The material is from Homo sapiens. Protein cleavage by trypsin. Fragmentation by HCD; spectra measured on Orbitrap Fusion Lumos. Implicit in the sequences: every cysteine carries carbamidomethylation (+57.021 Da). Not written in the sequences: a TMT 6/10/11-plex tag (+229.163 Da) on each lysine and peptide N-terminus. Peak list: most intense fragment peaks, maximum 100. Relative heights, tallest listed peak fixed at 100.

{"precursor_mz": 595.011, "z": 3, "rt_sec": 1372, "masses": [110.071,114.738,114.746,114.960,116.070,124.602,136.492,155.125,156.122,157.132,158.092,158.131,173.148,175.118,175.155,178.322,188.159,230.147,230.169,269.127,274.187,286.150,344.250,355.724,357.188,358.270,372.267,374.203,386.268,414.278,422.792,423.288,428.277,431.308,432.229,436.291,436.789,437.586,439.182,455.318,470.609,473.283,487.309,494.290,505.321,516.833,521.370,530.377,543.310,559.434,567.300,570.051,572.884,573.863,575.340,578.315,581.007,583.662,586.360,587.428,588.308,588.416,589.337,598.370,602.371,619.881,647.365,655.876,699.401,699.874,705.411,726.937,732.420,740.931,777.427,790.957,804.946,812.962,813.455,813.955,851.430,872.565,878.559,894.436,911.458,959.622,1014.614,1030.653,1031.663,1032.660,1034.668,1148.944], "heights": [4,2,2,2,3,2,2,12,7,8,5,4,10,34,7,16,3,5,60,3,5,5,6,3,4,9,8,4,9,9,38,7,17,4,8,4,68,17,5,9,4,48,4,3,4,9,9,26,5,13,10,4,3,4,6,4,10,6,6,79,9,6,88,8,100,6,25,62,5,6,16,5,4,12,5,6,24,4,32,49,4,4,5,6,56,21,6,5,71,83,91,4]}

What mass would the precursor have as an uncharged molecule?
Subtract 1.00728 from the m/z and multiply the result by 3: 1782.011 Da.

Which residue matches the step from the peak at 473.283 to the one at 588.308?
With a residue mass of 115.027, aspartate (D) matches the gap of 115.025.

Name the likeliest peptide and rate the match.
RKEPPEDVAQR
Confidence: very high, 99%

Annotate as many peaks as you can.
158.092 y1-NH3, 175.118 y1, 230.169 whole tag, 286.150 y2-NH3, 357.188 y3-NH3, 358.270 a1, 372.267 b2++, 386.268 b1, 428.277 b3-NH3++, 436.789 b3++, 439.182 internal PPED, 473.283 y4, 588.308 y5, 589.337 precursor-NH3+++, 598.370 b6++, 647.365 b7-NH3++, 655.876 b7++, 705.411 b8++, 732.420 b9-NH3++, 740.931 b9++, 872.565 b3, 894.436 y8-NH3, 911.458 y8

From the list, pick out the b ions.
b1, b2, b3, b6, b7, b8 and b9.

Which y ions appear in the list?
y1, y4, y5 and y8.

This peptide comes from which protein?
tRNA (guanine(26)-N(2))-dimethyltransferase (TRMT1, Q9NXH9), residues 587 to 597.